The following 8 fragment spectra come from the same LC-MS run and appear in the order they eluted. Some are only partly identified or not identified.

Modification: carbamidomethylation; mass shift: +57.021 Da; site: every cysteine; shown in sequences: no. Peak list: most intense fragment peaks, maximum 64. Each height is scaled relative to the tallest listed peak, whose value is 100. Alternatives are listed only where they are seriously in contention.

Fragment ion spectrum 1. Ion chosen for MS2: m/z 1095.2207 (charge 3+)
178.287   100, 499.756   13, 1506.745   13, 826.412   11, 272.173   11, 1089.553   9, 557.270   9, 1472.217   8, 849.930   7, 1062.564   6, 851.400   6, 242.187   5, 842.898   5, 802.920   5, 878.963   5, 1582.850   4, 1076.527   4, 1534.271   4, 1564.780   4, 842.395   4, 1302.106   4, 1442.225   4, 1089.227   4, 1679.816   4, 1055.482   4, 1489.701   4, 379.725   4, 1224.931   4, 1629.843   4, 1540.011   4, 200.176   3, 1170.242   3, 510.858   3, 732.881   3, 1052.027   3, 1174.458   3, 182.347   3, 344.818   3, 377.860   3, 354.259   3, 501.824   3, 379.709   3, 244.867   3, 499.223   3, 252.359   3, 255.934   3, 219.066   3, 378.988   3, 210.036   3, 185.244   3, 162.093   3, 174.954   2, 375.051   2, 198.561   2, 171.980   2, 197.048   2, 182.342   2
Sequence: GKRPLMGAIAEEFADVAVVTDDNPRTEEPR
Reliability: uncertain, 60%
Annotation: y2 272.17, y8^2 499.76, y9^2 557.27, b17^2 878.96, b27^2 1442.23, b28^2 1506.75, prec-H2O^3 1089.23, prec-NH3^3 1089.55

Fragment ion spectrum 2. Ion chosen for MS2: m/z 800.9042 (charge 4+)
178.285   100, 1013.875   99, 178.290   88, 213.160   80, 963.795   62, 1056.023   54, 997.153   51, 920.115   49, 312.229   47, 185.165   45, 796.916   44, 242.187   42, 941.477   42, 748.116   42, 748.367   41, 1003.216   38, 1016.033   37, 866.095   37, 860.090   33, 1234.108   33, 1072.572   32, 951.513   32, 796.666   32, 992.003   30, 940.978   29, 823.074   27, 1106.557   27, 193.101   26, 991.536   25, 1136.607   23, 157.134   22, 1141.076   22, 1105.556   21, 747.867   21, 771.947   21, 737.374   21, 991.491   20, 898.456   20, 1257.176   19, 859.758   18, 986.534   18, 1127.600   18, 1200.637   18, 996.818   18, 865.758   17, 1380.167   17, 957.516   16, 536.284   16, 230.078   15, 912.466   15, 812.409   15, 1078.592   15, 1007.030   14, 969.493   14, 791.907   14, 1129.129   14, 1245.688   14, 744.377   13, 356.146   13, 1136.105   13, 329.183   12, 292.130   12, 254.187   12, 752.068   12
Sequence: VLVMYQGEAVETGTVEQIFHAPQHPYTR
Reliability: secure, 99%
Calculated mass: 3199.5761 Da
Precursor mass error: +3.6 ppm
Bonds covered: 15 of 27
Annotation: y4 536.28, y7 898.46, y8 969.49, y9 1106.56, y13^2 812.41, y15^2 912.47, y16^2 940.98, y18^2 1056.02, y19^2 1105.56, y19^3 737.37, y20^2 1141.08, y22^2 1234.11, y22^3 823.07, y23^3 865.76, y24^3 920.12, y25^3 963.80, y26^3 996.82, y26^4 747.87, b2 213.16, b3 312.23, b9 991.49, a2 185.17, y26^4 isotope 748.12, y26^4 2nd isotope 748.37, y23^3 isotope 866.10, y16^2 isotope 941.48, y26^3 isotope 997.15

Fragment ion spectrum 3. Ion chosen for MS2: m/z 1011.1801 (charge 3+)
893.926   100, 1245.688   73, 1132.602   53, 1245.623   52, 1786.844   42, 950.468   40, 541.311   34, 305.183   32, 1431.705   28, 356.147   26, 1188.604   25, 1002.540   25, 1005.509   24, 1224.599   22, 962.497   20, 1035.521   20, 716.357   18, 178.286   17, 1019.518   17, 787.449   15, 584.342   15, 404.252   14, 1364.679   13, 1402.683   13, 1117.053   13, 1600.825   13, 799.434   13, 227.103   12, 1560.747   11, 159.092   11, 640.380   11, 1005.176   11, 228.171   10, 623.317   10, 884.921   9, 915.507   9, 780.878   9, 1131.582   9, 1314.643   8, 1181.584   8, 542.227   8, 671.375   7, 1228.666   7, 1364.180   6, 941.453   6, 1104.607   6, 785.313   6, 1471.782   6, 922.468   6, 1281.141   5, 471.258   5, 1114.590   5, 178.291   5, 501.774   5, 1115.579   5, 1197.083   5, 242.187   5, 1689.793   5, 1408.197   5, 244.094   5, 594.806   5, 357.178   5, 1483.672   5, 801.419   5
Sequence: VKNELSQYGILPEEWGGESQFVHVSAK
Reliability: secure, 99%
Calculated mass: 3030.5087 Da
Precursor mass error: +3.2 ppm
Bonds covered: 22 of 26
Annotation: y3 305.18, y4 404.25, y5 541.31, y6 640.38, y7 787.45, y8 915.51, y9 1002.54, y9^2 501.77, y10 1131.58, y11 1188.60, y11^2 594.81, y12 1245.62, y12^2 623.32, y13 1431.71, y13^2 716.36, y14 1560.75, y14^2 780.88, y15 1689.79, y16 1786.84, y16^2 893.93, y17^2 950.47, y19^2 1035.52, y20^2 1117.05, y22^2 1224.60, y23^2 1281.14, y25^2 1402.68, b2 228.17, b4 471.26, b5 584.34, b6 671.38, b7 799.43, b8 962.50, b9 1019.52, b10 1132.60, b11 1245.69, b13 1471.78, b14 1600.83, b16^2 922.47, b23^2 1314.64, b24^2 1364.18, y16-H2O^2 884.92, b10-H2O 1114.59, b10-NH3 1115.58, b11-NH3 1228.67, a10 1104.61, prec-H2O^3 1005.18, prec-NH3^3 1005.51, int. PE 227.10, int. NE 244.09, int. PEE 356.15, int. NEL 357.18, int. PEEW 542.23, imm W 159.09, b24^2 isotope 1364.68

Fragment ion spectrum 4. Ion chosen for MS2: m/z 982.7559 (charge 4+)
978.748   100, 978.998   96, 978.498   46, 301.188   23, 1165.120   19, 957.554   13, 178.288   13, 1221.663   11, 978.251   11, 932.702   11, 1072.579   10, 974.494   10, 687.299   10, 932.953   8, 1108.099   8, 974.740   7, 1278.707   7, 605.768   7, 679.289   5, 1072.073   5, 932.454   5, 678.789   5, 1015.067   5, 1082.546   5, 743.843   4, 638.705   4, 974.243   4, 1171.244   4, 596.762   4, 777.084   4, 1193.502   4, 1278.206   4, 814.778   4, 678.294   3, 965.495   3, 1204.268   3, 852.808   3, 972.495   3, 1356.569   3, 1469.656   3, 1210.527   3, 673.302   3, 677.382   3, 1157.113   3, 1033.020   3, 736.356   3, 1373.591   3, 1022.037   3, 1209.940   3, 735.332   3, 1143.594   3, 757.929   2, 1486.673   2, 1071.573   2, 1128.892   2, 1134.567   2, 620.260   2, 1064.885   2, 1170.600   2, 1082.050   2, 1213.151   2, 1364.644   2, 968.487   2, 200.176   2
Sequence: QGQWHVSDASNYLLNADDPAHIALRPSATSLAQVPGK
Reliability: probable, 90%
Calculated mass: 3926.9664 Da
Precursor mass error: +7.2 ppm
Bonds covered: 11 of 36
Annotation: y3 301.19, y19^2 957.55, y19^3 638.71, y20^2 1015.07, y21^2 1072.58, y22^2 1108.10, y23^2 1165.12, y23^3 777.08, y24^2 1221.66, y24^3 814.78, y25^2 1278.21, y31^3 1064.89, y33^3 1143.59, b6 736.36, b11 1210.53, b11^2 605.77, b12 1373.59, b12^2 687.30, b13 1486.67, b13^2 743.84, b34^3 1209.94, y24-NH3^2 1213.15, b5-NH3 620.26, b11-NH3 1193.50, b11-H2O^2 596.76, b12-NH3 1356.57, b12-H2O^2 678.29, b12-NH3^2 678.79, b13-NH3 1469.66, b13-NH3^2 735.33, prec-H2O^4 978.25, prec-NH3^4 978.50, b12-NH3^2 isotope 679.29, prec-NH3^4 isotope 978.75, prec-NH3^4 2nd isotope 979.00, y25^2 isotope 1278.71

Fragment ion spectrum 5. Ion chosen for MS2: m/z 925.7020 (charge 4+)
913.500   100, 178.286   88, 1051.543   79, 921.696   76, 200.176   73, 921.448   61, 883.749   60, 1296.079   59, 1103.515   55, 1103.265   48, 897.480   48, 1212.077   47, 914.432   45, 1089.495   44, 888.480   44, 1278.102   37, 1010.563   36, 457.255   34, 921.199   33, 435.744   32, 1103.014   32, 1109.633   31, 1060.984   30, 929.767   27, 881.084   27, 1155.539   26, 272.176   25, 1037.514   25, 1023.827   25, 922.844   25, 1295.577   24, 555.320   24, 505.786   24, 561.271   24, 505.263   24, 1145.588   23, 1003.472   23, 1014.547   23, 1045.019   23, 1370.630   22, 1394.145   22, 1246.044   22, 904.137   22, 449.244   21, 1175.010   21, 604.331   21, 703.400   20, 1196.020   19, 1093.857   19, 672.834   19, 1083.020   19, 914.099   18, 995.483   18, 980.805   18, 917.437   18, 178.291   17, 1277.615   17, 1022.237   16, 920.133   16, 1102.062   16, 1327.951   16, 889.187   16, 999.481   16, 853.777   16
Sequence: CDKPVVMVGAMRPSTSMSADGPFNLYNAVVTAADK
Reliability: probable, 90%
Calculated mass: 3698.7565 Da
Precursor mass error: +6.0 ppm
Bonds covered: 9 of 34
Annotation: y5 505.26, y6 604.33, y7 703.40, y9 888.48, y10 1051.54, b12^2 672.83, b19^2 1003.47, b20^2 1060.98, b21^2 1089.50, b25^3 883.75, prec-H2O^4 921.20, prec-NH3^4 921.45, prec-NH3^4 isotope 921.70

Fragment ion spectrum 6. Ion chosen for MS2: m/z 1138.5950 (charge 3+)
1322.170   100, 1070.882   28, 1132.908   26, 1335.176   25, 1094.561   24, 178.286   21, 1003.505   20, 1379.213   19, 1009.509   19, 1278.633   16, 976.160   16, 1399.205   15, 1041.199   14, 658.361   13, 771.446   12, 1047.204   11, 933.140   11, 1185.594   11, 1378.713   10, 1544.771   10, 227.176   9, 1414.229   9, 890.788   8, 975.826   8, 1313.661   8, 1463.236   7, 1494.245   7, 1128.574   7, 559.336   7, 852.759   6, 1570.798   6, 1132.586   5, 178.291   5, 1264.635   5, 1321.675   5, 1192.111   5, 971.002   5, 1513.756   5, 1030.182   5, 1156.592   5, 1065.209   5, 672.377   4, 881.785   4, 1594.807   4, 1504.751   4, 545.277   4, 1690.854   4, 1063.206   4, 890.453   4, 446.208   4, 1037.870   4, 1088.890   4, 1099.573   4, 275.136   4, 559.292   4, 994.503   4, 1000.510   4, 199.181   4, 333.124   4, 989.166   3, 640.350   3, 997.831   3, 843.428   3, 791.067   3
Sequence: ILVTCALPYANGSIHLGHMLEHIQADVWVR
Reliability: probable, 90%
Calculated mass: 3412.7537 Da
Precursor mass error: +2.8 ppm
Bonds covered: 13 of 29
Annotation: y4 559.34, y14 1690.85, y16^2 971.00, y19^2 1099.57, y20^2 1156.59, y21^2 1192.11, y23^2 1322.17, y24^2 1378.71, y25^2 1414.23, y26^2 1494.25, y27^2 1544.77, y27^3 1030.18, y28^3 1063.21, b2 227.18, b6 658.36, b7 771.45, b28^2 1570.80, y22-H2O^2 1264.64, y23-NH3^2 1313.66, b6-H2O 640.35, a2 199.18, prec-H2O^3 1132.59, int. TCA 333.12, int. TCAL 446.21, y24^2 isotope 1379.21

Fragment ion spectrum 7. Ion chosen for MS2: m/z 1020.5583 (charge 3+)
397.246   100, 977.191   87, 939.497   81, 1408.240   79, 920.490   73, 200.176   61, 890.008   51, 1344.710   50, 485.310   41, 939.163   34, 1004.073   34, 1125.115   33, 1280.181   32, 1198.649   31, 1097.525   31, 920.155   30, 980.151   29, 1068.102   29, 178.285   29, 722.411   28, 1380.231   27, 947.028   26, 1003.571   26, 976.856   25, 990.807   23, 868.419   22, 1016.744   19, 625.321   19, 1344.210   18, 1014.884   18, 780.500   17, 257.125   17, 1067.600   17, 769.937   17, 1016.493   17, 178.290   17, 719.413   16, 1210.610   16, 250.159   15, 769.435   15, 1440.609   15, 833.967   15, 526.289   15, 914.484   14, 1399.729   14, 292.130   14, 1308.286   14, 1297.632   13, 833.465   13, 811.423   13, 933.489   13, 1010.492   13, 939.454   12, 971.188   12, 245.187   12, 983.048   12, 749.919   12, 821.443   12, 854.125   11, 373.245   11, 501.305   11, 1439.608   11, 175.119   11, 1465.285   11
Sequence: KITAAPVVDENGKLTGAINLQDFYQAGII
Reliability: probable, 90%
Calculated mass: 3058.6339 Da
Precursor mass error: +6.3 ppm
Bonds covered: 13 of 28
Annotation: y2 245.19, y4 373.25, y5 501.31, b5 485.31, b8 780.50, b15^2 769.44, b17^2 833.47, b18^2 890.01, b19^2 947.03, b20^2 1003.57, b21^2 1067.60, b22^2 1125.12, b23^2 1198.65, b24^2 1280.18, b25^2 1344.21, b27^2 1408.24, b4-NH3 397.25, b27-NH3^2 1399.73, prec-NH3^3 1014.88, int. QAG 257.13, b15^2 isotope 769.94, b17^2 isotope 833.97, b20^2 isotope 1004.07, b21^2 isotope 1068.10, b25^2 isotope 1344.71

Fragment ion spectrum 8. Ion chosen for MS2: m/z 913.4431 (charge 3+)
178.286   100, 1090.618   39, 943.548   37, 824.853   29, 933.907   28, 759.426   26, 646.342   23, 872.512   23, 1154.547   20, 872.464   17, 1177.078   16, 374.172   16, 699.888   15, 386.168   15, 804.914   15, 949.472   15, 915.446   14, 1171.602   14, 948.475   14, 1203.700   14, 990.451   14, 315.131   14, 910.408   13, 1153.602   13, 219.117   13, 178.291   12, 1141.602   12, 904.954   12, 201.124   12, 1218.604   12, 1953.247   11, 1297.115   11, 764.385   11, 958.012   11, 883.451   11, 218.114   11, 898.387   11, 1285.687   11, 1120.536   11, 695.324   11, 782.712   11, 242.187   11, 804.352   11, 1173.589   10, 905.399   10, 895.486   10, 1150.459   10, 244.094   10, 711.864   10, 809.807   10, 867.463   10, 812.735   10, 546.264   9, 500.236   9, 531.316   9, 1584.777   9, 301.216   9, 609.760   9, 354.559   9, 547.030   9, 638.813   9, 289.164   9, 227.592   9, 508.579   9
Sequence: DQAAIDASCKECDALFALLDAELAK
Reliability: probable, 90%
Calculated mass: 2737.2939 Da
Precursor mass error: +5.0 ppm
Bonds covered: 11 of 24
Annotation: y5 531.32, y6 646.34, y7 759.43, y8 872.51, y9 943.55, y10 1090.62, y11 1203.70, y20^2 1120.54, y21^2 1177.08, b2 244.09, b3 315.13, b4 386.17, b15^2 824.85, b16^2 898.39, b17^2 933.91, b18^2 990.45, y2-NH3 201.12

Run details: Sample source (organism): Escherichia coli. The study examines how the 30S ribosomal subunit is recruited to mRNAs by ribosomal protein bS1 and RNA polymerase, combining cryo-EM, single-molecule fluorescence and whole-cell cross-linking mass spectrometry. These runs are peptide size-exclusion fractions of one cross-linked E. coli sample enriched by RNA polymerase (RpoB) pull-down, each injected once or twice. Sample details: fraction: peptide SEC fraction 6. The peptides result from digestion with trypsin. Data were collected with HCD fragmentation on Orbitrap Fusion Lumos.